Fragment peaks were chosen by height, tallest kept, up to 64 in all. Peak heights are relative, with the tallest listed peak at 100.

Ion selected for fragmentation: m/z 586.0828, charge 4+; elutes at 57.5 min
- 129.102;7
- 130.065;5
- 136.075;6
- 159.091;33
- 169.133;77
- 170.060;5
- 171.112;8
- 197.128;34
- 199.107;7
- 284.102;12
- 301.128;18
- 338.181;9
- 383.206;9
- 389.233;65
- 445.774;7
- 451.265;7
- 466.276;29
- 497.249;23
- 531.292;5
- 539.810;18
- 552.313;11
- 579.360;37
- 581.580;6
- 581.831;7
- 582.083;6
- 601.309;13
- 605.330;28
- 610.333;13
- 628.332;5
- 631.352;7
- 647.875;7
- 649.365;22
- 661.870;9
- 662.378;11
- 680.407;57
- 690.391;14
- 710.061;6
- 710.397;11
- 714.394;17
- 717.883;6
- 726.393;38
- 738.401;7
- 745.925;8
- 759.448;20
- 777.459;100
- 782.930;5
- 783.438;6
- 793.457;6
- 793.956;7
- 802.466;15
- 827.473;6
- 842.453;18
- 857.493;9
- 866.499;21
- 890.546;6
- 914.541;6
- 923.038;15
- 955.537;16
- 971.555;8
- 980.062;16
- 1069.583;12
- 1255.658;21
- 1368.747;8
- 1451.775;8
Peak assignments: 466.276 -> y3 +YRK | 579.360 -> y4 +I | 680.407 -> y5 +T | 777.459 -> y6 +P | 389.233 -> y6²⁺ | 890.546 -> y7 +L | 445.774 -> y7²⁺ | 745.925 -> y12²⁺ | 802.466 -> y13²⁺ +I | 866.499 -> y14²⁺ +Q | 923.038 -> y15²⁺ +I | 980.062 -> y16²⁺ +N | 197.128 -> b2 +PV | 383.206 -> b3 +W | 497.249 -> b4 +N | 610.333 -> b5 +I | 539.810 -> b9²⁺ | 605.330 -> b10²⁺ +M | 661.870 -> b11²⁺ +L | 1451.775 -> b12 +E | 726.393 -> b12²⁺ | 782.930 -> b13²⁺ +L | 129.102 -> y1-H2O | 759.448 -> y6-H2O | 793.457 -> y13-H2O²⁺ | 793.956 -> y13-NH3²⁺ | 857.493 -> y14-H2O²⁺ | 971.555 -> y16-NH3²⁺ | 531.292 -> b9-NH3²⁺ | 717.883 -> b12-NH3²⁺ | 169.133 -> a2 | 581.580 -> p-H2O⁴⁺ | 581.831 -> p-NH3⁴⁺ | 171.112 -> internal PT-CO | 199.107 -> internal PT | 301.128 -> internal WN | 631.352 -> internal PTIYR | 136.075 -> Imm-Y | 159.091 -> Imm-W | 582.083 -> p-NH3⁴⁺ M+1 | 783.438 -> b13²⁺ M+1
Match: PVWNIQIARMLELPTIYRK - 99%
Modifications: none
Molecular formula: C109H177N29O26S
Intensity explained: 76%
Backbone bonds with an ion: 14 of 18
Source protein: CST complex subunit STN1 (STN1, Q9H668)
Species: Homo sapiens
Measured neutral mass: 2340.302 Da
Order not fixed by the main ion series: P1-V2, A8-R9, Y17-K19

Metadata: The sample comes from Homo sapiens. Ions fragmented via HCD.